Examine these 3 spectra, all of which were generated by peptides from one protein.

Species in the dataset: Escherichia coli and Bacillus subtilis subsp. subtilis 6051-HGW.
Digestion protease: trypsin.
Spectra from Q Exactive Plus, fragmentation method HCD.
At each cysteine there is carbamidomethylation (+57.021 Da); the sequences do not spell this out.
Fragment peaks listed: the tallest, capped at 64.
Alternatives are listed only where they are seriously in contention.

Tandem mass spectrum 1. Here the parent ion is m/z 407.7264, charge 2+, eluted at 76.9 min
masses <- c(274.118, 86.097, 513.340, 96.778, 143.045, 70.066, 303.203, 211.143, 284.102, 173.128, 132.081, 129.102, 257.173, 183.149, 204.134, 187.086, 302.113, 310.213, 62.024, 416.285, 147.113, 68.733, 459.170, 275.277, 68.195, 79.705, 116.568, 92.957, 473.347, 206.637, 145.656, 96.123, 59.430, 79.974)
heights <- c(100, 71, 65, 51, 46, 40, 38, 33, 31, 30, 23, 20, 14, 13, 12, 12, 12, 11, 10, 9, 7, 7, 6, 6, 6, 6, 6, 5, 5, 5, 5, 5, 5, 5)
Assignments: 70.066 (imm. P), 86.097 (imm. L/I), 129.102 (y1-H2O), 147.113 (y1), 183.149 (int PL-CO), 204.134 (y2), 211.143 (int PL), 257.173 (y5++), 274.118 (a2), 284.102 (b2-H2O), 302.113 (b2), 303.203 (y3), 310.213 (int PLV), 416.285 (y4), 513.340 (y5)
Possible peptides:
  DWPLVGK - very high, 99%

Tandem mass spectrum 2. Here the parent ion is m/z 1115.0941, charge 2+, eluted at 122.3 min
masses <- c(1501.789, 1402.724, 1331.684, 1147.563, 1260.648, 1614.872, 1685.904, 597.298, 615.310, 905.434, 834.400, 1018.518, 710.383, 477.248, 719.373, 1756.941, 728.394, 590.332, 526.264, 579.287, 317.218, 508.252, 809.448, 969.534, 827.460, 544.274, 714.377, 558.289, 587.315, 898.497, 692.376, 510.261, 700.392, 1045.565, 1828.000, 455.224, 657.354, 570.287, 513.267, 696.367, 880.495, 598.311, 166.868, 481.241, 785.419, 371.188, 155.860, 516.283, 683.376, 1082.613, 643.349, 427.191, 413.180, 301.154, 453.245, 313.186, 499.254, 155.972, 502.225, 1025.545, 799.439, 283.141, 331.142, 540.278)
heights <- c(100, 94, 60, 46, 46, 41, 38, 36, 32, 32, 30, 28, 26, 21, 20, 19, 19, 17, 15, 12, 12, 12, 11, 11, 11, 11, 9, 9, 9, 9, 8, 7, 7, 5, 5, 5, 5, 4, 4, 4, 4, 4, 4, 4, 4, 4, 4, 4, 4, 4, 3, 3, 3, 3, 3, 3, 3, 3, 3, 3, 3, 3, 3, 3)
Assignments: 317.218 (y3), 331.142 (int LCG), 455.224 (b6-H2O), 477.248 (y4), 526.264 (b7-H2O), 544.274 (b7), 587.315 (a8), 590.332 (y5), 597.298 (b8-H2O), 615.310 (b8), 710.383 (b9-H2O), 719.373 (y6), 728.394 (b9), 809.448 (b10-H2O), 827.460 (b10), 834.400 (y7), 898.497 (b11), 905.434 (y8), 969.534 (b12), 1018.518 (y9), 1082.613 (b13), 1147.563 (y10), 1260.648 (y11), 1331.684 (y12), 1402.724 (y13), 1501.789 (y14), 1614.872 (y15), 1685.904 (y16), 1756.941 (y17)
Possible peptides:
  GLGSSAAAIVAAIELADELCGLK - very high, 99%

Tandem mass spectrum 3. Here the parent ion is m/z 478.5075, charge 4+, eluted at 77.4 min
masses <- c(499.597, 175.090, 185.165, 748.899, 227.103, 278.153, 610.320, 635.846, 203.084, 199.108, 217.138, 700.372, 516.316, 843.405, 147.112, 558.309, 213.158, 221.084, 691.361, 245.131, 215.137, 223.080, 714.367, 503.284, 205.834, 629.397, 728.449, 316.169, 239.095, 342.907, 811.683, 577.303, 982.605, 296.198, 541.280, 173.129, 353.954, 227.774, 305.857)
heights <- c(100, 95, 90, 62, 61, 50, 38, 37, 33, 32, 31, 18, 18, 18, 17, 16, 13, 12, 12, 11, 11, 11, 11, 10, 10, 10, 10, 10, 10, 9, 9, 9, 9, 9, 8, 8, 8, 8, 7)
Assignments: 147.112 (y1), 175.090 (a2), 185.165 (int LV-CO), 199.108 (int PE-CO), 203.084 (b2), 213.158 (int LV), 217.138 (int ML-CO), 227.103 (int PE), 245.131 (int ML), 278.153 (y2), 316.169 (b3), 499.597 (y13+++), 577.303 (y5), 635.846 (y11++), 691.361 (y12-H2O++), 700.372 (y12++), 714.367 (y6), 748.899 (y13++), 843.405 (y7)
Possible peptides:
  AMLVPELSKVEHVAEMK - very high, 99%

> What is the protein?
Homoserine kinase (thrB, P04948, Bacillus subtilis).

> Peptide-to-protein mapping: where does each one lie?
GLGSSAAAIVAAIELADELCGLK (95-117), DWPLVGK (212-218), AMLVPELSKVEHVAEMK (231-247).

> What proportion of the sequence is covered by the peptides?
Coverage 15% (47/309 residues).